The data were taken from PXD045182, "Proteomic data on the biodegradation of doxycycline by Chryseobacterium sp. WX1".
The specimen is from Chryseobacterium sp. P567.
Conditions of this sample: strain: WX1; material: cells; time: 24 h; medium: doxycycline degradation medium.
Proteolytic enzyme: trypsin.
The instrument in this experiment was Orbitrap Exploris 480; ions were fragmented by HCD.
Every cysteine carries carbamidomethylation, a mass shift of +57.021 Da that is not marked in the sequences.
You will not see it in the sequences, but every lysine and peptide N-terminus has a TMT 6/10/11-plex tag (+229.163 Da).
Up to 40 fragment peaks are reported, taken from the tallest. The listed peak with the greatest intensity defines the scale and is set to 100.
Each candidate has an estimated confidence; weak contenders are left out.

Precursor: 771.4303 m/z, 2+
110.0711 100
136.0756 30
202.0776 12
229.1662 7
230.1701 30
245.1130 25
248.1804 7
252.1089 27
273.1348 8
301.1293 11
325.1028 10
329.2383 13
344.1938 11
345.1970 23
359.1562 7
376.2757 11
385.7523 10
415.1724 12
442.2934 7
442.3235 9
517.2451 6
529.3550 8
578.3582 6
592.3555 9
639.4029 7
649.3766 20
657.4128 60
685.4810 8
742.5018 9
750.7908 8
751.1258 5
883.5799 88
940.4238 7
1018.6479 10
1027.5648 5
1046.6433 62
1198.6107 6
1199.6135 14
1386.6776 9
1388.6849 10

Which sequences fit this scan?
1) VISQIIYHNPE | 99%

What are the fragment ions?
immonium H = 110.0711, immonium Y = 136.0756, intact tag = 230.1701, y2 = 245.1130, internal HN = 252.1089, internal YH-CO = 273.1348, internal YH = 301.1293, b1 = 329.2383, y3 = 359.1562, internal YHN = 415.1724, b2 = 442.3235, b3 = 529.3550, b8++ = 592.3555, b4-H2O = 639.4029, b9++ = 649.3766, b4 = 657.4128, b6 = 883.5799, a7 = 1018.6479, b7 = 1046.6433

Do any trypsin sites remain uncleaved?
Missed sites: 0.